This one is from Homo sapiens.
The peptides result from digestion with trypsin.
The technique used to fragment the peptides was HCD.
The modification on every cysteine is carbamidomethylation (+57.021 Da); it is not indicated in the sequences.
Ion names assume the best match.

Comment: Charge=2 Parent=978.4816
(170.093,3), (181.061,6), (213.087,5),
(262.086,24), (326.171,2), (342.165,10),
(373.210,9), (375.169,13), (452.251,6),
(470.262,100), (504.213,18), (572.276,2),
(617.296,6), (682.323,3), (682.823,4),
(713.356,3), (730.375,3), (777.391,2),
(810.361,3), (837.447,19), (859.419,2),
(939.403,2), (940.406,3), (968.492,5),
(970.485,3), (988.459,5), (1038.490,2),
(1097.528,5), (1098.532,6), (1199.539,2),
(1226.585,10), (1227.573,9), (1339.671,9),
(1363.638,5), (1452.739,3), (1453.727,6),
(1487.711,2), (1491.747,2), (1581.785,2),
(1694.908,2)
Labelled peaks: 262.086 is b2+, 373.210 is y3+, 375.169 is b3+, 452.251 is y4-H2O+, 470.262 is y4+, 504.213 is b4+, 617.296 is b5+, 713.356 is b6-NH3+, 730.375 is b6+, 837.447 is y8+, 859.419 is b7+, 968.492 is y9+, 988.459 is b8+, 1097.528 is y10+, 1098.532 is y10+ isotope, 1199.539 is b10-NH3+, 1226.585 is y11+, 1339.671 is y12+, 1452.739 is y13+, 1581.785 is y14+
Sequences that fit:
#1 NM[+15.9949]LELLEEMPNGVPPEK [99%]
PTMs: oxidation on M2; Calculated monoisotopic mass: 1954.9380 Da; Protein: Cyclin-dependent kinase-like 5 (CDKL5, O76039); Measured neutral mass: 1954.949 Da; Residues whose order the peaks leave open: N1-M2, P10-V13, P15-K17